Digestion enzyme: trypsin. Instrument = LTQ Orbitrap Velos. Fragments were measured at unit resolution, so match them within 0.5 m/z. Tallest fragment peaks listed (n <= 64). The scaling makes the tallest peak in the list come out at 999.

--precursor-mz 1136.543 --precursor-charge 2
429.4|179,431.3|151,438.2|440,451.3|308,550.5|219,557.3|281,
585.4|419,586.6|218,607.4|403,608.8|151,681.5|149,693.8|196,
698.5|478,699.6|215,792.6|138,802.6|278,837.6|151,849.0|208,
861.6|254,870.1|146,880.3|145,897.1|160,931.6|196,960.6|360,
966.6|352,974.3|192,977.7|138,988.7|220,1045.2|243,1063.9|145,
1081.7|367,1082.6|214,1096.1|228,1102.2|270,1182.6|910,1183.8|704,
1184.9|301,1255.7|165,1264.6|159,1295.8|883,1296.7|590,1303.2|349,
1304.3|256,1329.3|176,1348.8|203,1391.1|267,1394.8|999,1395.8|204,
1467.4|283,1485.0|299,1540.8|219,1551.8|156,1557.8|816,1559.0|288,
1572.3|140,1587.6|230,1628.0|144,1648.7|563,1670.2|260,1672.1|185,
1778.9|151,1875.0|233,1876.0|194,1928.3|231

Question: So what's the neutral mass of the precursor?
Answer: 2271.071 Da = 2 × (m/z − 1.00728).

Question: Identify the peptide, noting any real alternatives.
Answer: QGPDGFLYVLTDEDDGVLYR [confident]

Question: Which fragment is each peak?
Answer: 438.2 b5-NH3, 451.3 y3, 550.5 y4, 607.4 y5, 837.6 y7, 960.6 b9-NH3, 966.6 y8, 977.7 b9, 1081.7 y9, 1082.6 y9 iso1, 1182.6 y10, 1183.8 y10 iso1, 1295.8 y11, 1296.7 y11 iso1, 1394.8 y12, 1395.8 y12 iso1, 1540.8 y13-NH3, 1557.8 y13, 1559.0 y13 iso1, 1875.0 y16, 1876.0 y16 iso1

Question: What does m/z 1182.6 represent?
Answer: The ion at m/z 1182.6 is y10, corresponding to the last 10 residues (TDEDDGVLYR), charge 1+.

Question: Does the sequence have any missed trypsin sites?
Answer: Count: 0.

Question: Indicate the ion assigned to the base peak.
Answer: m/z 1394.8 represents y12, namely the last 12 residues (VLTDEDDGVLYR), charge 1+.